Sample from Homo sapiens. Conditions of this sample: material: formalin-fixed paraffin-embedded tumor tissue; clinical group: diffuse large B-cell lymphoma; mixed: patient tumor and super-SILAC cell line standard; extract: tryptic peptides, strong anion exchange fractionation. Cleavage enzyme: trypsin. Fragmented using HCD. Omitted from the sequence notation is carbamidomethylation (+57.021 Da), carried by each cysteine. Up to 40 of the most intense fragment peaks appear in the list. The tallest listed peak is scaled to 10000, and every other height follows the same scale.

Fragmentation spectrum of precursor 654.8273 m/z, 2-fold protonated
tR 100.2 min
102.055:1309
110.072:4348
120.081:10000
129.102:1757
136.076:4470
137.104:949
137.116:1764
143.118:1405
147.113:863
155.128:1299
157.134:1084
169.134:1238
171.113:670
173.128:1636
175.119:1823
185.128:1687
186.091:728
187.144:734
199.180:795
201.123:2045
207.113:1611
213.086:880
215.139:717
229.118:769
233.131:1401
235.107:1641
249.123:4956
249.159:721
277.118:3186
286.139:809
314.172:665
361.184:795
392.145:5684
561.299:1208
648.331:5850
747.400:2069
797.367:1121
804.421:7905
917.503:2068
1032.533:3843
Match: FEN[Deamidated]LGVSSLGER [0.99]
Formula: C56H89N15O21 | Theoretical neutral mass: 1307.6357 Da | Bond coverage: 8 of 11 | Protein: Deoxynucleoside triphosphate triphosphohydrolase SAMHD1 (SAMHD1, Q9Y3Z3) | Species: Homo sapiens | Residues whose order the peaks leave open: F1-E2, S8-L9, G10-E11
Fragment matches: imm. E (102.055), imm. F (120.081), internal LG-CO (143.118), internal LG (171.113), internal SL-CO (173.128), y_1 (175.119), internal SL (201.123), internal N[Deamidated]L (229.118), a_2 (249.123), b_2 (277.118), internal N[Deamidated]LG (286.139), y_3 (361.184), b_3 (392.145), y_5 (561.299), y_6 (648.331), y_7 (747.400), y_8 (804.421), y_9 (917.503), y_10 (1032.533)